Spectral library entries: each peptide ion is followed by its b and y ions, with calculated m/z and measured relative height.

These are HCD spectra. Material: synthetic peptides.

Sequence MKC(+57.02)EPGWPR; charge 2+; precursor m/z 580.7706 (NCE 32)
175.119 26 y1
260.143 17 b2
272.172 16 y2
420.173 15 b3
515.250 23 y8 2+
549.216 5 b4
612.325 80 y5
741.368 29 y6
901.398 100 y7

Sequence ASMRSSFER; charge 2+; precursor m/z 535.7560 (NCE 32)
159.076 11 b2
175.119 100 y1
304.162 5 y2
391.201 3 y6 2+
446.218 15 b4
448.700 7 b8 2+
451.230 6 y3
456.721 8 y7 2+
500.237 4 y8 2+
533.250 4 b5
538.262 15 y4
620.282 11 b6
625.294 55 y5
767.350 25 b7
896.393 75 b8

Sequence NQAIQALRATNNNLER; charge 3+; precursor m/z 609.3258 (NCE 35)
175.119 17 y1
243.109 29 b2
304.162 2 y2
314.146 17 b3
323.169 3 y5 2+
417.246 2 y3
427.230 1 b4
531.289 2 y4
544.284 5 y9 2+
600.826 9 y10 2+
636.344 31 y11 2+
645.331 2 y5
700.374 68 y12 2+
705.366 2 b13 2+
739.410 2 b7
756.916 67 y13 2+
759.374 5 y6
761.908 3 b14 2+
792.434 100 y14 2+
856.464 4 y15 2+
860.422 4 y7
931.459 7 y8
1409.724 2 b13